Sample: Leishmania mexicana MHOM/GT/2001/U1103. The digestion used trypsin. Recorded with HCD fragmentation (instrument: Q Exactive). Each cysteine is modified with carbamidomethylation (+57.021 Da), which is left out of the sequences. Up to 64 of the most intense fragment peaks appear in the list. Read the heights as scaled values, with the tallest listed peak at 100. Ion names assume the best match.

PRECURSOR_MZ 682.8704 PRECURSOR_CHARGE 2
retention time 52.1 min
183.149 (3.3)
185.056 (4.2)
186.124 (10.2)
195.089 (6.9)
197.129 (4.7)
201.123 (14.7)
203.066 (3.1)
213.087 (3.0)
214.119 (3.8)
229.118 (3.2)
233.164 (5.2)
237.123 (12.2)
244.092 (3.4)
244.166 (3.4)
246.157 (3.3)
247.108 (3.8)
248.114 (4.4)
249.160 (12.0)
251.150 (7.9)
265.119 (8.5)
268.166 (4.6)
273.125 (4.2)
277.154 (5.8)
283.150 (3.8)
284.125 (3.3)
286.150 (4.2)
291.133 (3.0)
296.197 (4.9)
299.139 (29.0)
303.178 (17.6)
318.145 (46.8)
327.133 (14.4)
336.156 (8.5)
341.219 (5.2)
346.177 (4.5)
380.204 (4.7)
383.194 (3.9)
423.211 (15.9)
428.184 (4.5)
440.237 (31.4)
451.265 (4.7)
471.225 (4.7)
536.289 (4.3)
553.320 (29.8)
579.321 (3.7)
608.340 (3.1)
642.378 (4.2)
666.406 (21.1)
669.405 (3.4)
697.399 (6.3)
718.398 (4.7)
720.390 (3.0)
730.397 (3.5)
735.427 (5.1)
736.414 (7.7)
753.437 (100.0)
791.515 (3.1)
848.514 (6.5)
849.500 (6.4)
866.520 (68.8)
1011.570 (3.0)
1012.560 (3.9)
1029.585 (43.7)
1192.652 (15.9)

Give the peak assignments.
246.157 y2 | 303.178 y3 | 440.237 y4 | 553.320 y5 | 666.406 y6 | 753.437 y7 | 866.520 y8 | 1029.585 y9 | 1192.652 y10 | 336.156 b3 | 286.150 y3-NH3 | 423.211 y4-NH3 | 536.289 y5-NH3 | 735.427 y7-H2O | 736.414 y7-NH3 | 848.514 y8-H2O | 849.500 y8-NH3 | 1011.570 y9-H2O | 1012.560 y9-NH3 | 318.145 b3-H2O | 195.089 int. HG | 201.123 int. LS | 237.123 int. TY-CO | 247.108 int. TY-H2O | 249.160 int. YL-CO | 251.150 int. LH | 265.119 int. TY | 277.154 int. YL | 299.139 int. YY-CO | 327.133 int. YY | 428.184 int. TYY | 451.265 int. SLLH

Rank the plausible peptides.
ATYYLSLLHGAR
Assignment confidence: secure
Next best: n/a

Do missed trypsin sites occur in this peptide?
Zero.

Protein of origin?
TAX-1 (LMXM_34_4390, E9B6W9), residues 202 to 213.

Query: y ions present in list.
y2, y3, y4, y5, y6, y7, y8, y9 and y10.

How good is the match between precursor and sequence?
Theoretical m/z 682.8697; mass error +1.0 ppm.